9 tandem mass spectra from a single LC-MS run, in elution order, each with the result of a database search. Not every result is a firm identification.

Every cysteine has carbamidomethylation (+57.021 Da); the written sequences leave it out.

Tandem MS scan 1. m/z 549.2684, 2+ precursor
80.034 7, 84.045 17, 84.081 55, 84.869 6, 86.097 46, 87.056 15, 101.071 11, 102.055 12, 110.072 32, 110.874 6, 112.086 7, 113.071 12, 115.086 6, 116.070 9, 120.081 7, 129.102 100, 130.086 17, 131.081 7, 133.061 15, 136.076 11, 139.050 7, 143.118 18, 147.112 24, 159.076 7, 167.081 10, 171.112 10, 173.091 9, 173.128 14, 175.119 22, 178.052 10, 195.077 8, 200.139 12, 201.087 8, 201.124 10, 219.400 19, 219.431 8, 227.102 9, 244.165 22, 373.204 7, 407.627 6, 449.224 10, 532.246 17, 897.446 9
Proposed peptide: no reliable match
Observed mass: 1096.522 Da

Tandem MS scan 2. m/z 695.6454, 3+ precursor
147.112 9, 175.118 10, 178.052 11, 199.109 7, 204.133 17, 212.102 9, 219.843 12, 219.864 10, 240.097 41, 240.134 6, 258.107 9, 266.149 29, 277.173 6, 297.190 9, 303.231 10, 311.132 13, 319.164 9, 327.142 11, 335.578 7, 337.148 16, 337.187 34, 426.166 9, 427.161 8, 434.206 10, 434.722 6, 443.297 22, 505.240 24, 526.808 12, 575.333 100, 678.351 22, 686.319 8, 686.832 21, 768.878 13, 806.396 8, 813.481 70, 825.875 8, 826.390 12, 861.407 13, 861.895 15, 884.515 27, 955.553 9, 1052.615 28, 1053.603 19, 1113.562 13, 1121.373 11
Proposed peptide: no confident match
Observed mass: 2083.914 Da

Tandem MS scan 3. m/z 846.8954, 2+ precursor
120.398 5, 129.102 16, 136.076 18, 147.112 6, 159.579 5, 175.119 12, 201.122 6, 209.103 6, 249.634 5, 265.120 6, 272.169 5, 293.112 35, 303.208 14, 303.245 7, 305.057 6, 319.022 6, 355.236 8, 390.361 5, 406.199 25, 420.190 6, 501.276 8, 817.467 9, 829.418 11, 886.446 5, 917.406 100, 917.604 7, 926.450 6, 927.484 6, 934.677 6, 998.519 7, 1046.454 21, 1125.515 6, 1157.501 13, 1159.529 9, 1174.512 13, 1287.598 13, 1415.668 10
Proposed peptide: YELLQEPGGGGSGGESR (strong)
Modified residues: none | Chemical formula: C70H109N21O28 | Cleavages seen: 6 of 16 | Observed mass: 1691.776 Da
Fragment annotation: 175.119 -> y1; 917.406 -> y11; 1046.454 -> y12; 1174.512 -> y13; 1287.598 -> y14; 293.112 -> b2; 406.199 -> b3; 501.276 -> b4-H2O; 265.120 -> a2; 355.236 -> internal LLQ; 136.076 -> imm. Y

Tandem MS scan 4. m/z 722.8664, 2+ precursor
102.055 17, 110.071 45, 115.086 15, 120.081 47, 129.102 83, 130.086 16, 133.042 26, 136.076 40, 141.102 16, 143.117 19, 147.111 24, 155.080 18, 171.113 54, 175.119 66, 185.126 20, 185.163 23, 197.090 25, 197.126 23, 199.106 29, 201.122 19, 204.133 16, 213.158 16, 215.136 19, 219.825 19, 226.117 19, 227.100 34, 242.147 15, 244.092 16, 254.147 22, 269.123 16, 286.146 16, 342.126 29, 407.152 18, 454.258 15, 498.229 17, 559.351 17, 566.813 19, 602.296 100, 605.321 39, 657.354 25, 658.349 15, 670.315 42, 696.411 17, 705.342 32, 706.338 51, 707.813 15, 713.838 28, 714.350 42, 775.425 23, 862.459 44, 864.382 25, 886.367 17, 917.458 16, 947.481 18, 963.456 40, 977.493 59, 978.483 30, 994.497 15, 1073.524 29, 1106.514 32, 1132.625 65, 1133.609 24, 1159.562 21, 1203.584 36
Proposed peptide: ERPDCLDTVLAR (weak)
Observed mass: 1443.718 Da
Fragment annotation: 175.119 -> y1; 559.351 -> y5; 947.481 -> y8; 1159.562 -> y10; 658.349 -> y11^2+; 286.146 -> b2; 498.229 -> b4; 886.367 -> b7; 657.354 -> y6-NH3; 269.123 -> b2-NH3; 102.055 -> a1; 714.350 -> p-NH3^2+; 133.042 -> imm. C(cam)

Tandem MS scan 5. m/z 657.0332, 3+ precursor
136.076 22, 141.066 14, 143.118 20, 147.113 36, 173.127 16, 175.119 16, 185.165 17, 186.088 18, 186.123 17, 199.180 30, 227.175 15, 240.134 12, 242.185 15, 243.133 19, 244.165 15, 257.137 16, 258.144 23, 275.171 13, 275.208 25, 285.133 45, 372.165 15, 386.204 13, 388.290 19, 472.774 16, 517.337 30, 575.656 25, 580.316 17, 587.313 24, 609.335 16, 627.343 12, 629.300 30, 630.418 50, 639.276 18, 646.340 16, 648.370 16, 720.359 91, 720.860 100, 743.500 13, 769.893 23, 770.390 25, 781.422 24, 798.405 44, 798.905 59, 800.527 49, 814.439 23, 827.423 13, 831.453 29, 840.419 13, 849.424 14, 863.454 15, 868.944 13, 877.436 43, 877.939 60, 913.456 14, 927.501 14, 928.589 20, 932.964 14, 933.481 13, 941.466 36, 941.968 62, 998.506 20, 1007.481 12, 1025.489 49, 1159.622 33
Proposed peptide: unassigned
Observed mass: 1968.078 Da
Some peaks fit a peptide that may have been co-isolated: IVSRPEELREDDVGTGAGLLEIKK, 4+, precursor 656.86. Ions: 147.113 -> y1; 275.208 -> y2; 388.290 -> y3; 517.337 -> y4; 630.418 -> y5; 743.500 -> y6; 800.527 -> y7; 928.589 -> y9

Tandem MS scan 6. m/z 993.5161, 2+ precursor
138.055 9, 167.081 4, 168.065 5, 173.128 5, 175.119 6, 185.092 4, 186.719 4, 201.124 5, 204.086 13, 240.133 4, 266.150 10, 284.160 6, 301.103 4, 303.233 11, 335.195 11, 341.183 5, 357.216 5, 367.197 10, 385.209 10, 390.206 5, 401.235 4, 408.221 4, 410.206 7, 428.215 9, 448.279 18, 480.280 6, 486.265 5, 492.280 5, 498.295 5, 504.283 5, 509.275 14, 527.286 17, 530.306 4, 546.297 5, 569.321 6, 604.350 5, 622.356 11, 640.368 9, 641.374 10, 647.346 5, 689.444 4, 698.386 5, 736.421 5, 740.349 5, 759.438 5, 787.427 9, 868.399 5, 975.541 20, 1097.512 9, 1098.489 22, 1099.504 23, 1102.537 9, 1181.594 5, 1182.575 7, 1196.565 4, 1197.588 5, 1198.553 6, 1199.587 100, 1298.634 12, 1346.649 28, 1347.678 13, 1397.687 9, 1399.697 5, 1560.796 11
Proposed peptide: AAPSVTLFPPSSEELQANK (strong)
Modified residues: none | Chemical formula: C88H140N22O30 | Cleavages seen: 6 of 18 | Observed mass: 1985.018 Da
Fragment annotation: 1102.537 -> y10; 1199.587 -> y11; 1346.649 -> y12; 1560.796 -> y14; 240.133 -> b3; 527.286 -> b6; 640.368 -> b7; 787.427 -> b8; 1181.594 -> y11-H2O; 1182.575 -> y11-NH3; 408.221 -> b5-H2O; 509.275 -> b6-H2O; 622.356 -> b7-H2O; 759.438 -> a8; 266.150 -> internal PSV-H2O; 284.160 -> internal PSV; 385.209 -> internal PSVT; 498.295 -> internal PSVTL

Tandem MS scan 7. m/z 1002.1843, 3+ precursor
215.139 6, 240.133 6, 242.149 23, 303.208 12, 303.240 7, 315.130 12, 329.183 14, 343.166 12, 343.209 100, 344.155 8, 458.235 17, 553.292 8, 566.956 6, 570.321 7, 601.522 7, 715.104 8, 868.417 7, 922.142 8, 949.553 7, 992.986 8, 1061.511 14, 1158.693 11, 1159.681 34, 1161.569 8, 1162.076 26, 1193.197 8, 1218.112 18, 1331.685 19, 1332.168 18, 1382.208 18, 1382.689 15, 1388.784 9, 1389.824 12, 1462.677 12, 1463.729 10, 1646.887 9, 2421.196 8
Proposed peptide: LQSQLLSIEKEVEEYKNFRPDDPAR (strong)
Modified residues: none | Chemical formula: C132H210N36O44 | Cleavages seen: 8 of 24 | Observed mass: 3003.531 Da
Fragment annotation: 343.209 -> y3; 458.235 -> y4; 868.417 -> y14^2+; 1061.511 -> y17^2+; 1161.569 -> y19^2+; 1218.112 -> y20^2+; 1382.208 -> y23^2+; 242.149 -> b2; 329.183 -> b3; 570.321 -> b5; 1331.685 -> b22^2+; 553.292 -> b5-NH3; 344.155 -> internal QSQ

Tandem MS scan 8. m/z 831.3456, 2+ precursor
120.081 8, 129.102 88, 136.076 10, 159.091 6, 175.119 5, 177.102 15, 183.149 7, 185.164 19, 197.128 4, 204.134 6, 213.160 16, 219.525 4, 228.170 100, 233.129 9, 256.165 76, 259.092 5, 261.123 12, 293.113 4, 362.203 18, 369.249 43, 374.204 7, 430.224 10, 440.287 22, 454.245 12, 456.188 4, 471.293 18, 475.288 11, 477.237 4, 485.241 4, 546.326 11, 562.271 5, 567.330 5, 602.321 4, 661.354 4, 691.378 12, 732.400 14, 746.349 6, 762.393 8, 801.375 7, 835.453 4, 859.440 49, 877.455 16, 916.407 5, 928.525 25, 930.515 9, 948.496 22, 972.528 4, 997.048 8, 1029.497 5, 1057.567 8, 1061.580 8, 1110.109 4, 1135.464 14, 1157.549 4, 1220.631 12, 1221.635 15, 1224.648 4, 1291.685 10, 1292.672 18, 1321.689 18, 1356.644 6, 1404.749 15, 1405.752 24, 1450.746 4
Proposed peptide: APGWDPLCWDECR (very weak)
Observed mass: 1660.677 Da
Fragment annotation: 175.119 -> y1; 1135.464 -> y8; 159.091 -> imm. W

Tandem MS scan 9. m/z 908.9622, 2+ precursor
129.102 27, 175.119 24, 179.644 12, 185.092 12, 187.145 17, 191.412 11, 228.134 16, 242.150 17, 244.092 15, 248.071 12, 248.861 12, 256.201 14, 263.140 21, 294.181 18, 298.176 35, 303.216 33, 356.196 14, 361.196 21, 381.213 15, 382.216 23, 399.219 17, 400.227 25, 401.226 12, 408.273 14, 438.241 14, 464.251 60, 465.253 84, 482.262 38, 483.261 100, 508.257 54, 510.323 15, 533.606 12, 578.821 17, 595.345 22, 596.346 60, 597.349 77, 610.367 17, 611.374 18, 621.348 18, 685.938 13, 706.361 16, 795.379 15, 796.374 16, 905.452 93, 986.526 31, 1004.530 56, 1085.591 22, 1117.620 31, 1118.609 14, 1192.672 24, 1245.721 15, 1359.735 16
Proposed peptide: ENTLNQLVGAAFGAAGQR (weak)
Observed mass: 1815.910 Da
Fragment annotation: 175.119 -> y1; 706.361 -> y7; 905.452 -> y10; 1004.530 -> y11; 1117.620 -> y12; 1359.735 -> y14; 244.092 -> b2; 796.374 -> b7-NH3

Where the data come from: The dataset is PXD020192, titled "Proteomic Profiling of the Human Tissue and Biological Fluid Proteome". Organism(s): Homo sapiens. The sample: material: frontal cortex; clinical group: normal. Proteolytic enzyme: trypsin. Which instrument and fragmentation? Q Exactive HF and HCD.